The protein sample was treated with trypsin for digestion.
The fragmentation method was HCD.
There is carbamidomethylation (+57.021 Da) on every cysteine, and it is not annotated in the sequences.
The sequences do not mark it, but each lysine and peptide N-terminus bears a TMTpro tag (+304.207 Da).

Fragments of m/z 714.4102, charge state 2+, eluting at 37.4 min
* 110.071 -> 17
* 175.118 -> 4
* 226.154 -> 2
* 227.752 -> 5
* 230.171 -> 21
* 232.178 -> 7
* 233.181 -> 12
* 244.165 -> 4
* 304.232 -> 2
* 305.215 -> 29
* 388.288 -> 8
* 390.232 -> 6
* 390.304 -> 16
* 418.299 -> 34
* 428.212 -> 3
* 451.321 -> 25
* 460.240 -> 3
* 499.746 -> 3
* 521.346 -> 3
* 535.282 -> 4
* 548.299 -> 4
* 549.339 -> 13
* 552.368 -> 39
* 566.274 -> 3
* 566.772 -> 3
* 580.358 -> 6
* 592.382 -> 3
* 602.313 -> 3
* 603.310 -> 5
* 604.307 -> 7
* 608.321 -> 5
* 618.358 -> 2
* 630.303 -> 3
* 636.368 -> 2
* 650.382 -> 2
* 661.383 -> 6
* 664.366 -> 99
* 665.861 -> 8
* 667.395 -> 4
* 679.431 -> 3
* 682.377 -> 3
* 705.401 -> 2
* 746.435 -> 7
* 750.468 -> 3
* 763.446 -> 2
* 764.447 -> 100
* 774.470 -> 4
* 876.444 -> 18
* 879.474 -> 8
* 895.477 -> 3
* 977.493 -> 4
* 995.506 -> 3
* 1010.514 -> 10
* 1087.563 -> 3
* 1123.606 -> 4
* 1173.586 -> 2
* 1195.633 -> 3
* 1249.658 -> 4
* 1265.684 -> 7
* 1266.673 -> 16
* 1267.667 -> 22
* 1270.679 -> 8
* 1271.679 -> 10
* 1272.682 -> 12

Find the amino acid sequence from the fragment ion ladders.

For the precursor at m/z 714.4102 in charge state 2+, the neutral mass is 1426.806 Da.

Reading the y ions from the C-terminus, with water plus a proton (19.018) as the start:
y1 451.321: +432.303 = K(+304.21)
y2 552.368: +101.047 = T
y3 667.395: +115.027 = D
y4 764.447: +97.052 = P
y5 879.474: +115.027 = D
y6 1010.514: +131.040 = M
Whole peptide (MH+) minus the last y ion: 417.30 = L/I with the terminal +304.21

b ions in order from the N-terminus, measured from a proton (1.007):
b1 418.299: +417.292 = L/I with the terminal +304.21
b2 549.339: +131.040 = M
b3 664.366: +115.027 = D
b5 876.444: +212.078 = a gap that could be D + P
b6 977.493: +101.049 = T
Whole peptide (MH+, less water) minus the last b ion: 432.31 = K(+304.21)

LMDPDTK, calculated mass 1426.799 Da, is the peptide that was matched. The masses do not tell L from I, so that choice is not read from the ladders.

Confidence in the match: 99%
Ion assignments: 305.215 cleaved tag, 390.304 a(1), 418.299 b(1), 451.321 y(1), 521.346 a(2), 549.339 b(2), 552.368 y(2), 636.368 a(3), 664.366 b(3), 667.395 y(3), 705.401 parent-H2O(2+), 746.435 y(4)-H2O, 764.447 y(4), 876.444 b(5), 879.474 y(5), 977.493 b(6), 1010.514 y(6)